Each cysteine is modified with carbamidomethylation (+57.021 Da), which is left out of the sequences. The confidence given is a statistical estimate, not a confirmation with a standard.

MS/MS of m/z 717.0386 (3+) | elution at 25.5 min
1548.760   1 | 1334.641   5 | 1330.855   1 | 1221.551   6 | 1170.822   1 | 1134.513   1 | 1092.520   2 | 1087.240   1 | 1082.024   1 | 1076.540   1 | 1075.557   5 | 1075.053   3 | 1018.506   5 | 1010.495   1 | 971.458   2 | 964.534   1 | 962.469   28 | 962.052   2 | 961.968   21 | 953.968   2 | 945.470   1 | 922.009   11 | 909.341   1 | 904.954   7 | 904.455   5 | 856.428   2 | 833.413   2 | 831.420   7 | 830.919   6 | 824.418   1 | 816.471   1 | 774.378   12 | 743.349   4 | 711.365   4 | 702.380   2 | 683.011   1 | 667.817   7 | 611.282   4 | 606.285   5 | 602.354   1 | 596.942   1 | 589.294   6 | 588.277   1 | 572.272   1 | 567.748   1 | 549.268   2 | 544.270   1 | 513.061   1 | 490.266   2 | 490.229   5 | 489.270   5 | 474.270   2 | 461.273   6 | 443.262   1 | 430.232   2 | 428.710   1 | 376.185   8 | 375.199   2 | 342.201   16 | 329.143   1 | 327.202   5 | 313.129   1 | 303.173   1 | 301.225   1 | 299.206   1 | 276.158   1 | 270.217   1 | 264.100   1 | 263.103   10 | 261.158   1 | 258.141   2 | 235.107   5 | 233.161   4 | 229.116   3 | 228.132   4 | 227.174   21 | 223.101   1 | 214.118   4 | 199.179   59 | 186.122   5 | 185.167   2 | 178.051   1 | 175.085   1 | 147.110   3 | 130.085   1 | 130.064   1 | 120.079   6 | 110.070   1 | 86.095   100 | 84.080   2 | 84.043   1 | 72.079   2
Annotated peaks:
- imm(V), 72.079
- imm(E-H2O), 84.043
- imm(K-NH3), 84.080
- imm(L/I), 86.095
- imm(H), 110.070
- imm(F), 120.079
- y1-NH3, 130.085
- y1, 147.110
- int(NV-CO), 186.122
- a2, 199.179
- int(NV), 214.118
- b2, 227.174
- int(IN), 228.132
- int(LD), 229.116
- int(DF-CO), 235.107
- y2-H2O, 258.141
- int(FI), 261.158
- int(DF), 263.103
- y2, 276.158
- int(INV), 327.202
- b3, 342.201
- int(FIN), 375.199
- int(LDF), 376.185
- a4, 461.273
- int(FINV), 474.270
- b4, 489.270
- int(DFIN), 490.229
- y4, 549.268
- y5-H2O, 588.277
- b5, 602.354
- y5, 606.285
- y10^2, 611.282
- y11^2, 667.817
- prec-NH3^3, 711.365
- y6, 743.349
- y13^2, 774.378
- y14^2, 830.919
- y14^2 13C, 831.420
- y7, 856.428
- y15^2, 904.455
- y15^2 13C, 904.954
- y16^2, 961.968
- y16^2 13C, 962.469
- y8, 971.458
- y17^2, 1018.506
- prec^2, 1075.053
- prec^2 13C, 1075.557
- y9, 1134.513
- y10, 1221.551
- y11, 1334.641
Matches:
- LLDFINVLSYDLHGSWEK (0.99)
Modifications: none
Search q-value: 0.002
Neutral mass: 2148.094 Da
Residues the ladder does not order: N6-V7, S15-W16

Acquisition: The sample was taken from Sus scrofa domesticus. Oviductal flushing EVs isolated by serial ultracentrifugation; in-solution trypsin digestion with ProteaseMax, DTT/IAA; AdvanceBio Peptide Mapping C18 column, 0–40% acetonitrile gradient; Agilent 6550 Q-TOF, positive ESI, auto MS/MS. Experimental condition: strain: Large White x Landrace crossbred sows; time: day 6 after onset of estrus or insemination; method: Agilent 6550 Q-TOF, reversed-phase C18, positive ESI, auto MS/MS. Cleaved with trypsin. Fragmentation technique: CID.